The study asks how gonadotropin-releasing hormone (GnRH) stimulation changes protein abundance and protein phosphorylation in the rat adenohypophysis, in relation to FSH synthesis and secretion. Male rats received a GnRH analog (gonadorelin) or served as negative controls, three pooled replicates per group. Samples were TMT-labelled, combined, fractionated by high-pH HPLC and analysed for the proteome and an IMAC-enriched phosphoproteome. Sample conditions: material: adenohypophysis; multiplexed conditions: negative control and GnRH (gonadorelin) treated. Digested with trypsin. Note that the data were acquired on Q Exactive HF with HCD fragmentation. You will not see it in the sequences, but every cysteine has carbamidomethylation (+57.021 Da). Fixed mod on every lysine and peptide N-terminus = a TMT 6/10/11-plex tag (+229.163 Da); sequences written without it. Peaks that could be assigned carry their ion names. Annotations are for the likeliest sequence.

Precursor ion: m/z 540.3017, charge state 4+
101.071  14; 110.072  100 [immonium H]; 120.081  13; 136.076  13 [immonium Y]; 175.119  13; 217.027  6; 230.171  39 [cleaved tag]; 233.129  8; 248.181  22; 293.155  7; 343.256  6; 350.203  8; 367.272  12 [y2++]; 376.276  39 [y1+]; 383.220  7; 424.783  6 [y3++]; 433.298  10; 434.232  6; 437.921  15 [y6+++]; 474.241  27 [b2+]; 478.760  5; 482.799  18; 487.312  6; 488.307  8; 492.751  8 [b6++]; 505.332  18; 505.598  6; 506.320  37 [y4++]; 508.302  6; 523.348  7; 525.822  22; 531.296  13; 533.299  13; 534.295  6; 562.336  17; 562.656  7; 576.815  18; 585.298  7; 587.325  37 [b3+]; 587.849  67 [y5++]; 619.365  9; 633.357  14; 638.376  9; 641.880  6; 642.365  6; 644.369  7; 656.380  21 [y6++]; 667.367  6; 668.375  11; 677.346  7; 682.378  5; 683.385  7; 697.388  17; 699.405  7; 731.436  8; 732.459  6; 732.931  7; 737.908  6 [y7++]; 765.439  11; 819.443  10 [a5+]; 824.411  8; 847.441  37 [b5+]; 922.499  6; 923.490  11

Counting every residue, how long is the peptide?
Residues: 11.

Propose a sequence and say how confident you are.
{"EDLPYHYYDKK": "very high, 99%"}